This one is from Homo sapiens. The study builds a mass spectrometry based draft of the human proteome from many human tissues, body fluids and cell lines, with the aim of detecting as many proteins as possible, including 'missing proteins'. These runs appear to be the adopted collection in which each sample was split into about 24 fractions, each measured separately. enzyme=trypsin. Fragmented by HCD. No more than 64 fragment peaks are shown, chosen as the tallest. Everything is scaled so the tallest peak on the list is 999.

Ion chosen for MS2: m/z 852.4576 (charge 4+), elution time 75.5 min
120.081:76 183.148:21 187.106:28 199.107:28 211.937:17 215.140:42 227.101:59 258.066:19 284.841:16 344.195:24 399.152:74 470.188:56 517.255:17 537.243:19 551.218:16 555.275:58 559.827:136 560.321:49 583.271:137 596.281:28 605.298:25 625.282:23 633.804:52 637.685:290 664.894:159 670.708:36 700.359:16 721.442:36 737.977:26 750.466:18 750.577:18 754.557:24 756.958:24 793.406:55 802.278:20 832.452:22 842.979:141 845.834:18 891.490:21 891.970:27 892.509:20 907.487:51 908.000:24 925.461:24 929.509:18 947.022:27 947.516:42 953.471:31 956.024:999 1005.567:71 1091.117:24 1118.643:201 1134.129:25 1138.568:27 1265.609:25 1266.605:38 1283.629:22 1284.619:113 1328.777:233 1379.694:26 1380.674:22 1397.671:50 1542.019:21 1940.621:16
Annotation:
ion	m/z
immonium F	120.08
int. PE-CO	199.11
b2	215.14
int. PE	227.10
b3-H2O	344.20
int. PEGD	399.15
int. PEGDA	470.19
y11²⁺	559.83
int. PEGDAL	583.27
y19³⁺	637.69
y13²⁺	664.89
y20³⁺	670.71
y14²⁺	721.44
y15²⁺	756.96
y17²⁺	842.98
y18²⁺	907.49
b8	925.46
y19-H2O²⁺	947.02
y19-NH3²⁺	947.52
y19²⁺	956.02
y20²⁺	1005.57
y11	1118.64
y23²⁺	1134.13
b12-H2O	1266.61
b12	1284.62
y13	1328.78
b13-H2O	1379.69
b13-NH3	1380.67
b13	1397.67
Suggested sequence: LTFFN[+0.9840]STLNTSGLVPEGDALPIPGAHRPGVVTK (prob. 0.45); else LTFFNSTLNTSGLVPEGDALPIPGAHRPGVVTK via the M+1 peak (prob. 0.30); else LTFFNSTLN[+0.9840]TSGLVPEGDALPIPGAHRPGVVTK (prob. 0.15)
Protein's organism: Homo sapiens
Observed mass: 3405.801 Da